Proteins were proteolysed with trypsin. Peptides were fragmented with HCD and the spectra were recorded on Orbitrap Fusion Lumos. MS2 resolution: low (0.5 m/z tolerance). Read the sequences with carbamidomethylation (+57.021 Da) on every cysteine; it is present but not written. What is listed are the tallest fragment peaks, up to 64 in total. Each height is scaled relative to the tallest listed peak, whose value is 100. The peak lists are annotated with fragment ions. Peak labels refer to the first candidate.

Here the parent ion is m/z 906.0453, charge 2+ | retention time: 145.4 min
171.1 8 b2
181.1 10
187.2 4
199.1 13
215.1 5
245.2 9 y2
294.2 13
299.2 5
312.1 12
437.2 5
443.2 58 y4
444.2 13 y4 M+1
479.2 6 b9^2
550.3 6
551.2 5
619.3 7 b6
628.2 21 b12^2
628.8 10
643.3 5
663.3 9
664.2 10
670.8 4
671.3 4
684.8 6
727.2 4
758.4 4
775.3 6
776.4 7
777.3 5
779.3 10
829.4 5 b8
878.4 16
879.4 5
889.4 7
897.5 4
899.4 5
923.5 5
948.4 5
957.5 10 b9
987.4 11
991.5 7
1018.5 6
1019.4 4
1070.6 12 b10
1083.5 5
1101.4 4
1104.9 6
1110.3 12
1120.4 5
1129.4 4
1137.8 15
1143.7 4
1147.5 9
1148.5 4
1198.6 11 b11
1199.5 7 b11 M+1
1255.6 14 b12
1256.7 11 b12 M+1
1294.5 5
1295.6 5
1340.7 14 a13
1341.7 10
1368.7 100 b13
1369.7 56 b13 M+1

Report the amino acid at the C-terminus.
Leucine or isoleucine, L/I.

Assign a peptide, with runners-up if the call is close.
GILHPTPIQIQGIPTIL (prob. 99%)

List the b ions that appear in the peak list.
b2, b6, b8, b9, b10, b11, b12 and b13.

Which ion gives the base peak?
The peak at m/z 1368.7 is the ion b13, which here means the first 13 residues (GILHPTPIQIQGI), charge 1+.

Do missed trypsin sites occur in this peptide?
There are none.

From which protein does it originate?
Probable ATP-dependent RNA helicase DDX41 (Ddx41, Q91VN6), residues 200 to 216.